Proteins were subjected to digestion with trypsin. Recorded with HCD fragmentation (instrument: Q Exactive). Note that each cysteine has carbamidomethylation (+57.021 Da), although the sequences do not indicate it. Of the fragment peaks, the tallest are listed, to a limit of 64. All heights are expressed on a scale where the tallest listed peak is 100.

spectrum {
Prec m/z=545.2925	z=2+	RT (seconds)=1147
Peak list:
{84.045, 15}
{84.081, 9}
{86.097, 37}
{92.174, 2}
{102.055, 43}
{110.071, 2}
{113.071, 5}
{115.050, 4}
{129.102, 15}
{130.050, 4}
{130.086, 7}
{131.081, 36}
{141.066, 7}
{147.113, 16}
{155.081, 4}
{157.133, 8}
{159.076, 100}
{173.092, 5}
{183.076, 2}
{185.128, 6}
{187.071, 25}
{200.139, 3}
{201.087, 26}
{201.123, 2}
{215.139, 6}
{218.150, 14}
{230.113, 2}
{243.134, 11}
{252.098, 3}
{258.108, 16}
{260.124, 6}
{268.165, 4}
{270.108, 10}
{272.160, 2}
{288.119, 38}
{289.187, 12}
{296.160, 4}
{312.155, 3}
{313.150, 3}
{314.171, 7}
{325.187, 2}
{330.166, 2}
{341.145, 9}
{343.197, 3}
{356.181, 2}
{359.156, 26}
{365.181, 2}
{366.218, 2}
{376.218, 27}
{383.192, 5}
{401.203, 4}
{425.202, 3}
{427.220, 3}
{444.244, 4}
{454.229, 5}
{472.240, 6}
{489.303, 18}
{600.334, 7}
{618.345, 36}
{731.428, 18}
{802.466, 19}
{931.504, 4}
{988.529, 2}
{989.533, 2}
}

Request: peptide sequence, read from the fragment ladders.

The precursor sits at m/z 545.2925 with charge 2+, so the neutral mass is 1088.570 Da.

Start at 19.018 (water plus a proton) and follow the y series from the C-terminus:
y1 147.113: +128.095 = K
y2 218.150: +71.037 = A
y3 289.187: +71.037 = A
y4 376.218: +87.031 = S
y5 489.303: +113.085 = L/I
y6 618.345: +129.042 = E
y7 731.428: +113.083 = L/I
y8 802.466: +71.038 = A
y9 931.504: +129.038 = E
y10 988.529: +57.025 = G
The whole peptide (MH+) lies 101.05 above the last y ion, matching T

The b series goes from the N-terminus, and its starting value is a proton (1.007):
b2 159.076: +158.069 = a gap that may be A + S, or G + T (this step gives no order)
b3 288.119: +129.043 = E
b4 359.156: +71.037 = A
b5 472.240: +113.084 = L/I

TGEAIEISAAK is the matched peptide, and its calculated mass is 1088.571 Da. Telling L from I takes more than these masses.

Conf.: 99%
Fragment ions: imm E-18 (84.045); imm K-17 (84.081); imm L/I (86.097); imm E (102.055); y1-18 (129.102); y1-17 (130.086); a2 (131.081); b2-18 (141.066); y1 (147.113); int. AI-28 (157.133); b2 (159.076); int. EA-28 (173.092); int. EA-18 (183.076); int. AI (185.128); int. GE (187.071); y2-18 (200.139); int. EA (201.087); y2-17 (201.123); int. IE-28 (215.139); y2 (218.150); int. SAA (230.113); int. IE (243.134); int. GEA (258.108); a3 (260.124); b3-18 (270.108); y3-17 (272.160); b3 (288.119); y3 (289.187); int. EAI-18 (296.160); int. EIS-18 (312.155); int. EAI (314.171); int. EIS (330.166); b4-18 (341.145); int. ISAA (343.197); b4 (359.156); y7^2 (366.218); y4 (376.218); int. EISA (401.203); a5 (444.244); b5-18 (454.229); b5 (472.240); y5 (489.303); y6-18 (600.334); y6 (618.345); y7 (731.428); y8 (802.466); y9 (931.504); y10 (988.529); y10 isotope (989.533)